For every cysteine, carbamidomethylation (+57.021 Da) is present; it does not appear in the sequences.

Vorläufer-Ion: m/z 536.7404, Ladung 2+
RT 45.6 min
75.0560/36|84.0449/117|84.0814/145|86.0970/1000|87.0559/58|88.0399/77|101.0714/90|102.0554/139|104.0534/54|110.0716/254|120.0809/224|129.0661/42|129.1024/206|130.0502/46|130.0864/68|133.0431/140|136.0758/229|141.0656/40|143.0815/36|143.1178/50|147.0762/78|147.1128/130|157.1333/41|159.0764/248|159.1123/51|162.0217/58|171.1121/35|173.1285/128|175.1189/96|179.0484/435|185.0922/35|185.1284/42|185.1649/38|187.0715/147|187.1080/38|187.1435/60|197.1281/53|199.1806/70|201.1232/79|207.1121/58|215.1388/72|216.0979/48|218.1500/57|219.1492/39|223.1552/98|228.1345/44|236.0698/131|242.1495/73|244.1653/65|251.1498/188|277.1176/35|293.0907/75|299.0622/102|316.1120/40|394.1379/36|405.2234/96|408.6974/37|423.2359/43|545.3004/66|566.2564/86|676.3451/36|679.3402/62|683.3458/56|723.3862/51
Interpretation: DAELHITGGC
Chance of being right: 99%
Close rivals: none in contention
Molecular formula: C43H69N13O17S
Explained intensity: 46%
Bonds covered: 7 of 9
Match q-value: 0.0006
Measured neutral mass: 1071.466 Da
Peaks accounted for: y1 +C = 179.0484, y2 +G = 236.0698, y3 +G = 293.0907, y4 +T = 394.1379, b2 +DA = 187.0715, b3 +E = 316.1120, b5 +LH = 566.2564, b6 +I = 679.3402, a1 = 88.0399, a2 = 159.0764, int. TGG = 216.0979, imm(E-H2O) = 84.0449, imm(L/I) = 86.0970, imm(E) = 102.0554, imm(H) = 110.0716, imm(C(cam)) = 133.0431

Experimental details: Taxon: Giardia lamblia ATCC 50803. The digest was prepared with trypsin. Acquired on Q Exactive Plus with HCD.